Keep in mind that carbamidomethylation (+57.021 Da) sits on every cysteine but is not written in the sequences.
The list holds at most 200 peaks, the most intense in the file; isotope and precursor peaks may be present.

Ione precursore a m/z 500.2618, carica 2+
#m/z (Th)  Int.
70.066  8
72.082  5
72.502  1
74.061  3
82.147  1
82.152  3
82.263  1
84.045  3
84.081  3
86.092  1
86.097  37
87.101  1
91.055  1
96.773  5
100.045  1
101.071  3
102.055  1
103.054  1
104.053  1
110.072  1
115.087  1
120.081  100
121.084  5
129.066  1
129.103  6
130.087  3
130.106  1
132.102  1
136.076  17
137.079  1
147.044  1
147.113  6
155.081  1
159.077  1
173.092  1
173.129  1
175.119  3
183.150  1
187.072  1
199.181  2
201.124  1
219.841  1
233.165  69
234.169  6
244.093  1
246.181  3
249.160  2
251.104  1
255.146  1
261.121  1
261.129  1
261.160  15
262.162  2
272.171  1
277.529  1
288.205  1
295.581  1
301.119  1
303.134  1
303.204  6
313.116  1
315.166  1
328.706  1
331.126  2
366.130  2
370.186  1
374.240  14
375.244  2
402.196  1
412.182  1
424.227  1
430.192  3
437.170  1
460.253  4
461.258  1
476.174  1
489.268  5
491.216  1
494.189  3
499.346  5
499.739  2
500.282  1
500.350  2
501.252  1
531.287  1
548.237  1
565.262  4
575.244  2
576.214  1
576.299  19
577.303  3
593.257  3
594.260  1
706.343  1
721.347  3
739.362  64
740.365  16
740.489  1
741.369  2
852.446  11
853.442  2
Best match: FLYSDAGVK
Estimated confidence: 0.99
Alternatives: none in contention
Chemical formula: C47H70N10O14
Precursor mass error: +1.7 ppm
Neutral mass: 998.509 Da
Order not shown by the fragments: none
Fragment ions:
72.082	V immonium
84.081	K-NH3 immonium
86.097	L/I immonium
87.101	L/I immonium iso1
101.071	internal AG-CO
120.081	F immonium
121.084	F immonium iso1
129.066	internal AG
129.103	y1-H2O
130.087	y1-NH3
130.106	y1-H2O iso1
136.076	Y immonium
137.079	Y immonium iso1
147.113	y1
159.077	internal DA-CO
187.072	internal DA
233.165	a2
234.169	a2 iso1
244.093	internal DAG
246.181	y2
251.104	internal YS
261.160	b2
262.162	b2 iso1
303.204	y3
331.126	internal SDAG
366.130	internal YSD
370.186	y7^2
374.240	y4
375.244	y4 iso1
424.227	b3
437.170	internal YSDA
489.268	y5
576.299	y6
577.303	y6 iso1
721.347	y7-H2O
739.362	y7
740.365	y7 iso1
741.369	y7 iso2
852.446	y8
853.442	y8 iso1

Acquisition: Digestion was done with trypsin. The mass spectrometer used was Q Exactive, with HCD as the fragmentation method.